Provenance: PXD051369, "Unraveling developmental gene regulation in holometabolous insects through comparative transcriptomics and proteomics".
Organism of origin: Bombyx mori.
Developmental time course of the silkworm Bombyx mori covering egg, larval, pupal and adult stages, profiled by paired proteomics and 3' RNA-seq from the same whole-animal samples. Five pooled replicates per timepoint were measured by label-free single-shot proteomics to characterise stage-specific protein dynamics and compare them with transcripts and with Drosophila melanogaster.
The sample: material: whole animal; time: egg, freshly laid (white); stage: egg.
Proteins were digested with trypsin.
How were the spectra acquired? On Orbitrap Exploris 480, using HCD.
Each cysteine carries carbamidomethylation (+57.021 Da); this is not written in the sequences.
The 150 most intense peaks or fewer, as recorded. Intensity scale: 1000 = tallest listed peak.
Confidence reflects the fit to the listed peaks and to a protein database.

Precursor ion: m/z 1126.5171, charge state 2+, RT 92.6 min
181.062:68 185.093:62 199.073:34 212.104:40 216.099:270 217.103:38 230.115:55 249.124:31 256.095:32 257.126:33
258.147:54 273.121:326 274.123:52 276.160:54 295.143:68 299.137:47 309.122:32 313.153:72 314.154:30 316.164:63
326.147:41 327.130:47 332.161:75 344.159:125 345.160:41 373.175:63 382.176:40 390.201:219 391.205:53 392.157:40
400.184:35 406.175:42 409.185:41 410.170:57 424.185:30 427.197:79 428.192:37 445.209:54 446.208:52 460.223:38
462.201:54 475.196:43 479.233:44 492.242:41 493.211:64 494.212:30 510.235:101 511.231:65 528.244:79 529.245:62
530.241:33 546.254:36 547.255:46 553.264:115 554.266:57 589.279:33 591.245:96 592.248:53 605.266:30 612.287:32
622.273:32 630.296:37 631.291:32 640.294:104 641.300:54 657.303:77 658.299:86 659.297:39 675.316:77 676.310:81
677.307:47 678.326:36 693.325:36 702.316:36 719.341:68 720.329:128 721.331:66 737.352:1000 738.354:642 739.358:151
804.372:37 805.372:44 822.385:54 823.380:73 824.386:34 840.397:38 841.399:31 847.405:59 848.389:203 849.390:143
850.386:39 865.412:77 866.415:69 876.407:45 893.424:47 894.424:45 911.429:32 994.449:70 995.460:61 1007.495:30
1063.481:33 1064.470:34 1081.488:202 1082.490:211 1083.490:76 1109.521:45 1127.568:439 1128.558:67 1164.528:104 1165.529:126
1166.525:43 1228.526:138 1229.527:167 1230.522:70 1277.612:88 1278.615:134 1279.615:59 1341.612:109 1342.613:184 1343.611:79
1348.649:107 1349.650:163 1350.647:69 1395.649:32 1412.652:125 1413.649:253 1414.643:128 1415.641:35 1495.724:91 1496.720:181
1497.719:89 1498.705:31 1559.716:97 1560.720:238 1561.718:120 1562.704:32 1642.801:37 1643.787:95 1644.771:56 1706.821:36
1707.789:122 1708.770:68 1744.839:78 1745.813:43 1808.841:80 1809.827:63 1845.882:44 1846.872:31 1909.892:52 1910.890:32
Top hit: SQGATTFFALM(ox)SEQPSYNEK
Reliability: 0.99
Could also be: none in contention
PTMs: oxidation on M11 | Formula: C98H146N24O35S | Monoisotopic mass: 2251.0103 Da | Intensity explained: 63% | Bonds covered: 17 of 19 | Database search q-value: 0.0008 | Source protein: Egg-specific protein (693022, Q17219) | Order not fixed by the main ion series: S1-Q2, E19-K20
What each peak is: y6 = 737.352 | y6 M+1 = 738.354 | b3 = 273.121 | b2 = 216.099 | y3 = 390.201 | y9 M+1 = 1082.490 | y7-NH3 = 848.389 | y9 = 1081.488 | y10 M+1 = 1229.527 | y12-CH4SO M+1 = 1349.650 | y6 M+2 = 739.358 | y7-NH3 M+1 = 849.390 | y10 = 1228.526 | y11-CH4SO M+1 = 1278.615 | y6-NH3 = 720.329 | y10-CH4SO M+1 = 1165.529 | b4 = 344.159 | y12 = 1412.652 | y4 = 553.264 | y11 = 1341.612 | y12-CH4SO = 1348.649 | y5 = 640.294 | y10-CH4SO = 1164.528 | y13 = 1559.716 | internal PSYNE = 591.245 | y13-CH4SO = 1495.724 | y11-CH4SO = 1277.612 | b6-H2O = 528.244 | b5-H2O = 427.197 | y7 = 865.412 | b7-H2O = 675.316 | y9 M+2 = 1083.490 | internal QPS = 313.153 | y10 M+2 = 1230.522 | y8 = 994.449 | y7 M+1 = 866.415 | y12-CH4SO M+2 = 1350.647 | y6-H2O = 719.341 | internal QPS-H2O = 295.143 | y6-NH3 M+1 = 721.331 | y3-NH3 = 373.175 | a4 = 316.164 | internal PS = 185.093 | y8 M+1 = 995.460 | y7-H2O = 847.405 | y11-CH4SO M+2 = 1279.615 | y4 M+1 = 554.266 | internal GAT = 230.115 | y5 M+1 = 641.300 | y2-H2O = 258.147 | b8-H2O = 822.385 | y2 = 276.160 | b5 = 445.209 | internal PSYN = 462.201 | y3 M+1 = 391.205 | internal PSYNE M+1 = 592.248 | b3 M+1 = 274.123 | b9-H2O = 893.424 | b4-NH3 = 327.130 | b9-H2O M+1 = 894.424 | internal FALM(ox) = 479.233 | y10-CH4SO M+2 = 1166.525 | b4 M+1 = 345.160 | b4-H2O = 326.147 | internal GAT-H2O = 212.104 | y7-NH3 M+2 = 850.386 | b8 = 840.397 | b2 M+1 = 217.103 | b7 = 693.325 | b6 = 546.254 | y9-NH3 = 1064.470 | b2-NH3 = 199.073 | y9-H2O = 1063.481 | internal QGA = 257.126 | b3-NH3 = 256.095 | b9 = 911.429 | internal TF = 249.124 | b8 M+1 = 841.399 | b10-NH3 = 1007.495 | internal QPS M+1 = 314.154